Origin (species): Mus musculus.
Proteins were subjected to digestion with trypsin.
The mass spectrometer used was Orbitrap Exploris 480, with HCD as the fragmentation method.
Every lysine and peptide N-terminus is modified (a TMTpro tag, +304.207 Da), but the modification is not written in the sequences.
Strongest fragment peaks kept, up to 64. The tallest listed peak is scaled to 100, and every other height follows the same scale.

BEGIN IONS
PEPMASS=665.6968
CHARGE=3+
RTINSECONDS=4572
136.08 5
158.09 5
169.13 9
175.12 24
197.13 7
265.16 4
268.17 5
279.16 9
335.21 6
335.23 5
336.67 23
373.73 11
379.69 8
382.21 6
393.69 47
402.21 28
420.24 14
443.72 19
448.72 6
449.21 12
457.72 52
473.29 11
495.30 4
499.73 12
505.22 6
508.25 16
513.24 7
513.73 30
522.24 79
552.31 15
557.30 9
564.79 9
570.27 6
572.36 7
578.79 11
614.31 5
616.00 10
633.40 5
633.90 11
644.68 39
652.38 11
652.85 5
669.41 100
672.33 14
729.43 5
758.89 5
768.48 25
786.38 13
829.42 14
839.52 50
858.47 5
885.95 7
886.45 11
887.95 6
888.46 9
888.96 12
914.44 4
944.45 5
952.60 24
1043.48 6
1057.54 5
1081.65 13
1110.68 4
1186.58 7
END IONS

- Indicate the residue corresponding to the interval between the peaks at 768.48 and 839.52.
  The peaks are 71.04 apart, matching alanine (A) with residue mass 71.04.

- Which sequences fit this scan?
  DHDNQEIAVPVANLR (prob. 0.99)

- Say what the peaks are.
  158.09: y1-NH3, 169.13: int. VP-CO, 175.12: y1, 197.13: int. VP, 268.17: int. AVP, 279.16: b2++, 335.21: y6++, 336.67: b3++, 382.21: int. PVAN, 393.69: b4++, 420.24: b1, 448.72: b5-H2O++, 449.21: b5-NH3++, 457.72: b5++, 473.29: y4, 495.30: int. PVANL, 513.24: b6-H2O++, 513.73: b6-NH3++, 522.24: b6++, 557.30: b2, 570.27: b7-NH3++, 572.36: y5, 578.79: b7++, 614.31: b8++, 652.38: y6-NH3, 669.41: y6, 672.33: b3, 768.48: y7, 786.38: b4, 839.52: y8, 914.44: b5, 952.60: y9, 1043.48: b6, 1081.65: y10

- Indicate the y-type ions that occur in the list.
  y1, y4, y5, y6, y7, y8, y9 and y10.

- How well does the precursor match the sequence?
  Since the calculated m/z is 665.6908, the error works out to +9.0 ppm.